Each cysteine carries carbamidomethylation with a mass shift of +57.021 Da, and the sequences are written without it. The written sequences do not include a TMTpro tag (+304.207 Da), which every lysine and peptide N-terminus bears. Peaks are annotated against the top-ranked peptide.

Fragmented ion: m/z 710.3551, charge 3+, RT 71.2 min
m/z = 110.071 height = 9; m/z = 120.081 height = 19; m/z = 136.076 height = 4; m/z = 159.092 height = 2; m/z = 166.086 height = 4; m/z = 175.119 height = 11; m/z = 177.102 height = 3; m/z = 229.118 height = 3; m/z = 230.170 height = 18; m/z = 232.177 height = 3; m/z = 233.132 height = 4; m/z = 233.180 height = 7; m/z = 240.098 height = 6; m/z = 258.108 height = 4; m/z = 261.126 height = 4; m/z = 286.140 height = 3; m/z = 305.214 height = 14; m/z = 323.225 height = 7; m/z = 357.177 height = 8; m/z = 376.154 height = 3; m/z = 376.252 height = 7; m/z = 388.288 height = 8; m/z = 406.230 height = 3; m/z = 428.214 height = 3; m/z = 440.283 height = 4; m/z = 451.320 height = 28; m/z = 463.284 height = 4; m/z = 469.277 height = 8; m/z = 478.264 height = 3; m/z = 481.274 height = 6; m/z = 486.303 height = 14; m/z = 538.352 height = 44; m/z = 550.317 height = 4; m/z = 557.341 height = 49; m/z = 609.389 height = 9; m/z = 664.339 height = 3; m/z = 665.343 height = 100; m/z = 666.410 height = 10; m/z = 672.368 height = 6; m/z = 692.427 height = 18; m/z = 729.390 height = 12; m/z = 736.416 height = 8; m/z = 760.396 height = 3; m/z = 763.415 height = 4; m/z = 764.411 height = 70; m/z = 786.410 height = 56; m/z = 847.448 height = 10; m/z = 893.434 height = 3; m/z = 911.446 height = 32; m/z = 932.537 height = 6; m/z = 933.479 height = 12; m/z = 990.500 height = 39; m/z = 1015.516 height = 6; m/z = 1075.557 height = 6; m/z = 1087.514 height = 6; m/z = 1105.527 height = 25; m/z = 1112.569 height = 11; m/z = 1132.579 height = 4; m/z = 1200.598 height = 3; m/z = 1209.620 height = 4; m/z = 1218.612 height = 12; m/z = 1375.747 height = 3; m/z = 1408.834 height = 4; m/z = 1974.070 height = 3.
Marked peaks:
  120.08 immonium F
  175.12 y1
  229.12 int(LN[+0.9840])
  233.13 int(M[+15.9949]L-CO)
  261.13 int(M[+15.9949]L)
  286.14 int(LN[+0.9840]G)
  305.21 cleaved tag
  376.15 int(M[+15.9949]LN[+0.9840])
  376.25 b1
  463.28 b2
  469.28 y4-NH3
  486.30 y4
  550.32 b3
  557.34 y5
  665.34 b4
  672.37 y6
  729.39 y7
  736.42 a5
  764.41 b5
  786.41 y8
  847.45 b6-CH4SO
  893.43 b6-H2O
  911.45 b6
  933.48 y9
  990.50 y10
  1075.56 b8-CH4SO
  1087.51 y11-H2O
  1105.53 y11
  1132.58 b9-CH4SO
  1200.60 y12-H2O
  1218.61 y12
Sequences that fit:
1) ASSDVM[+15.9949]LN[+0.9840]GFGGDAPTLR	0.99
Modifications: oxidation on M6 and deamidation on N8; Elemental formula: C84[13C]7H146N22[15N]2O32S; Monoisotopic mass: 2128.0431 Da; Mass error: +0.2 ppm; Intensity explained: 68%; Bonds covered: 15 of 17; Neutral mass: 2128.043 Da; Stretches of unproven order: P15-L17

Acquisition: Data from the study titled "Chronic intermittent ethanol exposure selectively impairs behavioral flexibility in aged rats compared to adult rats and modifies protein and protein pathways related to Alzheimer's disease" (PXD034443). Taxon: Rattus norvegicus. Sample details: material: hippocampus; time: young adult (8 weeks old at start); tmt mix: ethanol gavage and water gavage rats; fraction: 16. Peptides were generated by digestion with trypsin. Data were collected on Q Exactive HF.